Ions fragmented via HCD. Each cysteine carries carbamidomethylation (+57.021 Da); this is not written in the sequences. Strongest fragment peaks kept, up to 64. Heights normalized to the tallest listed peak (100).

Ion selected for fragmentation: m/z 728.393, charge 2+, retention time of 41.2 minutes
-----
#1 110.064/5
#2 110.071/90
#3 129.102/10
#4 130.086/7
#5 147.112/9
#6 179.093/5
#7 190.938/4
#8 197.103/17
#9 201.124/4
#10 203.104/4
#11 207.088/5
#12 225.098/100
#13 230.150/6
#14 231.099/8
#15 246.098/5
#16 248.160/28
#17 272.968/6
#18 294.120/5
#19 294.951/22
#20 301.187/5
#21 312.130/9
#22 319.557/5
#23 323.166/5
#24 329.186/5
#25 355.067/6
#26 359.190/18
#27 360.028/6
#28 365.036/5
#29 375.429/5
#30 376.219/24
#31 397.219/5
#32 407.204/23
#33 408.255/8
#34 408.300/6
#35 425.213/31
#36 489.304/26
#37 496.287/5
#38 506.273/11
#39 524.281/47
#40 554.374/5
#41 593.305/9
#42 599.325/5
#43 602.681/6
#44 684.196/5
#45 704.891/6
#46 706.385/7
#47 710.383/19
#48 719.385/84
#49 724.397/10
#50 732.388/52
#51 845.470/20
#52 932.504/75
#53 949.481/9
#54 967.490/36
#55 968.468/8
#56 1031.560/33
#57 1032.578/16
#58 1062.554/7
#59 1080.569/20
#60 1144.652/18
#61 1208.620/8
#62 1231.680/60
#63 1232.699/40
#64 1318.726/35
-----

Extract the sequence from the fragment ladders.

For the precursor at m/z 728.393 in charge state 2+, the neutral mass is 1454.771 Da.

Here is the y series, read from the C-terminus and starting from water plus a proton (19.018):
y1 147.112: +128.094 = K
y2 248.160: +101.048 = T
y3 376.219: +128.059 = Q
y4 489.304: +113.085 = L/I
y ion 732.388: +243.084 = possibly D + Q, or E + N, or G + W
y ion 845.470: +113.082 = L/I
y ion 932.504: +87.034 = S
y ion 1031.560: +99.056 = V
y ion 1144.652: +113.092 = L/I
y ion 1231.680: +87.028 = S
y ion 1318.726: +87.046 = S
From: last y ion; to: whole peptide (MH+); difference: 137.05 = H

Stepping through the b ions from the N-terminus, beginning from a proton (1.007):
b2 225.098: +224.091 = possibly H + S
b3 312.130: +87.032 = S
b4 425.213: +113.083 = L/I
b5 524.281: +99.068 = V
b7 724.397: +200.116 = possibly L/I + S, or T + V
b ion 967.490: +243.093 = possibly D + Q, or E + N, or G + W
b ion 1080.569: +113.079 = L/I
b ion 1208.620: +128.051 = Q
Between the last b ion and the whole peptide (MH+ - H2O): 229.15 = possibly K + T

That gives HSSLVSL[gap 243.093]LQTK; these steps do not settle the rest. L is written for L/I.

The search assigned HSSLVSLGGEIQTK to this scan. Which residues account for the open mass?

Gap 243.093 -> GGE (243.086)
Whole peptide: calculated 1454.773 Da, measured 1454.771.

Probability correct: 99%
Ion assignments:
110.071 H immonium
129.102 y1-H2O+
130.086 y1-NH3+
147.112 y1+
197.103 a2+
201.124 internal SL
207.088 b2-H2O+
225.098 b2+
230.150 y2-H2O+
248.160 y2+
294.120 b3-H2O+
312.130 b3+
359.190 y3-NH3+
376.219 y3+
397.219 a4+
407.204 b4-H2O+
425.213 b4+
489.304 y4+
496.287 a5+
506.273 b5-H2O+
524.281 b5+
593.305 b6-H2O+
706.385 b7-H2O+
719.385 prec-H2O++
724.397 b7+
732.388 y7+
845.470 y8+
932.504 y9+
949.481 b10-H2O+
967.490 b10+
1031.560 y10+
1062.554 b11-H2O+
1080.569 b11+
1144.652 y11+
1208.620 b12+
1231.680 y12+
1318.726 y13+